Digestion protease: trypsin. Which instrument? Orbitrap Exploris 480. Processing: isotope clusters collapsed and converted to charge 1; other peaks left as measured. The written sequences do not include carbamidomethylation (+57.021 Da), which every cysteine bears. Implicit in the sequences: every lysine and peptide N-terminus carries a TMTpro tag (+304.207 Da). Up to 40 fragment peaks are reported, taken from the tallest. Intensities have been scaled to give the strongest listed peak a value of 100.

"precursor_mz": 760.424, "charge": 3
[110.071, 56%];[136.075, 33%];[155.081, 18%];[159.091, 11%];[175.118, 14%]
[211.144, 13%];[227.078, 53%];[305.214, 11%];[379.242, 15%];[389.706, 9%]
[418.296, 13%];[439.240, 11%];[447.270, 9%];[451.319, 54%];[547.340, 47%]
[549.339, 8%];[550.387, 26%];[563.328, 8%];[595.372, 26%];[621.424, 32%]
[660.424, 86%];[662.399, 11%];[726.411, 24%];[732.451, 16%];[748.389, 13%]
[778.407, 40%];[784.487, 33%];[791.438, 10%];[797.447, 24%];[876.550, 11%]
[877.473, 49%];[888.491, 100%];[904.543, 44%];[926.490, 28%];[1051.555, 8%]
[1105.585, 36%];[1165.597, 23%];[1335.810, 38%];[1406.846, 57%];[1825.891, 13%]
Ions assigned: y(1) 451.32 | b(5) 877.47 | b(4) 778.41 | b(7) 1105.59 | y(4) 784.49 | imm. Y 136.08 | y(3) 621.42 | y(2) 550.39 | intact tag 305.21 | b(2) 549.34
Match: MLDNVIDINYYAVK (prob. 98%)
Modifications: only the fixed ones
Molecular formula: C92[13C]14H169N19[15N]4O29S
Share of listed intensity explained: 28%
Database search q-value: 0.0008
Neutral mass: 2278.250 Da
Residues the ladder does not order: M1-L2, D3-N4, I6-D7, I8-Y10